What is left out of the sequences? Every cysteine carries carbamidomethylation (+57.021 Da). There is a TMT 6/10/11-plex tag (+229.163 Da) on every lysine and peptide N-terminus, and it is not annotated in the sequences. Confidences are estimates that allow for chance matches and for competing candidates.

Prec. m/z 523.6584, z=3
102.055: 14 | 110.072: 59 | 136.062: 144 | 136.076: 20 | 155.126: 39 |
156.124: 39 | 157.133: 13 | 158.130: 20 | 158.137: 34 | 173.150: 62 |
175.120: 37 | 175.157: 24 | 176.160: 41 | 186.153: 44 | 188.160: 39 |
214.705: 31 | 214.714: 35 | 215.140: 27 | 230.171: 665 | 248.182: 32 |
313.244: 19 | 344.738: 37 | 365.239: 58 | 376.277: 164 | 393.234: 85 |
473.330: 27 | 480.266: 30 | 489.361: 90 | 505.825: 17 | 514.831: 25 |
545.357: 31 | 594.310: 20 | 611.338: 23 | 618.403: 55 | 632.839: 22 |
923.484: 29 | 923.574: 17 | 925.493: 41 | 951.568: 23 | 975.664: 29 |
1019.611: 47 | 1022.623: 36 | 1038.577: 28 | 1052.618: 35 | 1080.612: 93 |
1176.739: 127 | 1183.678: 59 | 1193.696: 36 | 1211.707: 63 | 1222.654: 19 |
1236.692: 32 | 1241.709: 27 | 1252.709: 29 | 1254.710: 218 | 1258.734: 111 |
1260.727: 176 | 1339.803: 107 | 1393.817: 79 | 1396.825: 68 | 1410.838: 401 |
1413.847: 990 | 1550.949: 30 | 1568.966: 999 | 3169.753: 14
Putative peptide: YSNKELK 0.90
Elemental formula: C63[13C]12H124N13[15N]3O19
Precursor mass error: -0.5 ppm
Backbone bonds with an ion: 6 of 6
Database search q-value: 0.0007
Source protein: REST corepressor 2 (RCOR2, Q8IZ40)
Residues: 67-73
Protein's organism: Homo sapiens
Interpreted peaks: {"y(1)": 376.277, "y(2)": 489.361, "y(3)": 618.403, "y(4)": 975.664, "y(5)++": 545.357, "y(6)": 1176.739, "b(1)": 393.234, "b(2)": 480.266, "b(3)": 594.310, "b(4)": 951.568, "b(5)": 1080.612, "b(6)": 1193.696, "a(1)": 365.239, "a(4)": 923.574, "a(5)": 1052.618, "precursor": 1568.966, "imm. E": 102.055, "imm. Y": 136.076, "tag ion": 230.171}

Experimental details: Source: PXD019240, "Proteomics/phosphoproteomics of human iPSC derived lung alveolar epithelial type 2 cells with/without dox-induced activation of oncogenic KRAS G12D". Sample origin: Homo sapiens. Recorded for this sample: strain: iPSC line with NKX2-1 GFP and SFTPC tdTomato reporters; material: iPSC-derived alveolar epithelial type 2 cells; genotype: doxycycline-inducible KRAS G12D in AAVS1; extract: whole proteome; tmt mix: doxycycline vs vehicle. The sample was digested using trypsin. Data acquired on Q Exactive HF-X. These are deconvoluted peaks, so an ion of higher charge, the precursor included, can appear at its 1+ m/z.